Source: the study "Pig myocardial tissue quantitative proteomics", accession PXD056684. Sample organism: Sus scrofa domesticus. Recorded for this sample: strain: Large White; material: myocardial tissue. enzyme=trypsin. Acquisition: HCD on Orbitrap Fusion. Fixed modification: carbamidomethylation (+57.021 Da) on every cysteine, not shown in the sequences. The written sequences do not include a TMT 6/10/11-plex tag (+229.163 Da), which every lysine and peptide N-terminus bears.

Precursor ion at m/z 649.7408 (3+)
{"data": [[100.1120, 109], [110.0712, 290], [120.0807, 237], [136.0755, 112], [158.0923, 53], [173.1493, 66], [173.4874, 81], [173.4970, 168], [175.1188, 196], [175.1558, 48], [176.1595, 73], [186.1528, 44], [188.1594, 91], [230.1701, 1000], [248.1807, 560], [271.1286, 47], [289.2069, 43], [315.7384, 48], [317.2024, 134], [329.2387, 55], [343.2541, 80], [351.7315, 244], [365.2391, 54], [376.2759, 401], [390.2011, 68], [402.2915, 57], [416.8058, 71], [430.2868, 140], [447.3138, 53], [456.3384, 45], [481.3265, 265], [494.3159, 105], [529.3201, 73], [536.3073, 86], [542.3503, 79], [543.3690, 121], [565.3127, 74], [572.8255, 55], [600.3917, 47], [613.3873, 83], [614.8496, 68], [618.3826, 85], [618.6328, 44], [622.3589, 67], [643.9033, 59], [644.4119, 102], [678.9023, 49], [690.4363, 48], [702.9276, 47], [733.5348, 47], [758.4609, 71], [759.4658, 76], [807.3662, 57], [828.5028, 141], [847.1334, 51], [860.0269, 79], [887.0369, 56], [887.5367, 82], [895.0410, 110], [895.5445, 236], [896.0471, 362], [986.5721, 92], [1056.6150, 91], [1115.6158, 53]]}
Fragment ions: 376.2759 [y1+ +K] | 733.5348 [y2+ +K] | 416.8058 [y3++ +V] | 481.3265 [y4++ +E] | 702.9276 [y8++] | 759.4658 [y9++ +L] | 317.2024 [b1+ +S] | 430.2868 [b2+ +L] | 543.3690 [b3+ +L] | 644.4119 [b4+ +T] | 758.4609 [b5+ +N] | 986.5721 [b7+ +LD] | 1115.6158 [b8+ +E] | 289.2069 [a1+] | 402.2915 [a2+] | 230.1701 [cleaved tag]
Proposed sequence: SLLTNLDEVKK
Conf.: near certain, 99%
Mods: only the fixed ones
Chemical formula: C79[13C]12H158N17[15N]3O25
Calculated mass: 1946.2021 Da
Bond coverage: 9 of 10
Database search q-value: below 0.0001